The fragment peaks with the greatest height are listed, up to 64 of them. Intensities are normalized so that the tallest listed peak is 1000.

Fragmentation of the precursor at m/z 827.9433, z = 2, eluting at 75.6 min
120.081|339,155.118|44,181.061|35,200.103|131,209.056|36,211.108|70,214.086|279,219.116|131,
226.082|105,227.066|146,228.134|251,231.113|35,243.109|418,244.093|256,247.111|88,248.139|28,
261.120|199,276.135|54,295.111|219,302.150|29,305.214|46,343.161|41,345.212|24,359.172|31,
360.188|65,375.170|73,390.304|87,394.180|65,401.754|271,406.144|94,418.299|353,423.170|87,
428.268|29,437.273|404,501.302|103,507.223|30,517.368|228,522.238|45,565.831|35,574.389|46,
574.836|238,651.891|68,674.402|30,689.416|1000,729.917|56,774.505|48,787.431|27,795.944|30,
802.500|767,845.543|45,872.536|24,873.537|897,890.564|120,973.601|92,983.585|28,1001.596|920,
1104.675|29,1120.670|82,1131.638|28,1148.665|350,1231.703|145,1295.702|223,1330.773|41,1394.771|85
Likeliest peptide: [+304.2071]-IVGDLAQFM[+15.9949]VQN
Probability: 0.99
Modified residues: a TMTpro tag on the N-terminus and oxidation on M9; Mass error: -0.0 ppm; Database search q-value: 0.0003; Measured neutral mass: 1653.872 Da; Peptide ends: one end was not made by the enzyme; Stretches of unproven order: Q11-N12
Peak annotations:
120.081  immonium F
200.103  int. AQ
219.116  int. M[+15.9949]V-CO
228.134  int. VQ
243.109  y2-H2O
244.093  y2-NH3
247.111  int. M[+15.9949]V
248.139  int. QF-CO
261.120  y2
276.135  int. QF
295.111  int. FM[+15.9949]
305.214  tag ion
343.161  y3-NH3
360.188  y3
375.170  int. M[+15.9949]VQ
390.304  a1
394.180  int. FM[+15.9949]V
418.299  b1
423.170  int. QFM[+15.9949]
507.223  y4
517.368  b2
522.238  int. QFM[+15.9949]V
574.389  b3
689.416  b4
774.505  a5
795.944  p-CH4SO 2+
802.500  b5
845.543  a6
873.537  b6
973.601  a7
983.585  b7-H2O
1001.596  b7
1120.670  a8
1131.638  b8-NH3
1148.665  b8
1231.703  b9-CH4SO
1295.702  b9
1330.773  b10-CH4SO
1394.771  b10

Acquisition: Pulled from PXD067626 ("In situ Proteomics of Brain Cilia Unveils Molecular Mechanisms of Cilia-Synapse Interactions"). organism=Mus musculus. Digest: trypsin. Fragmentation by HCD.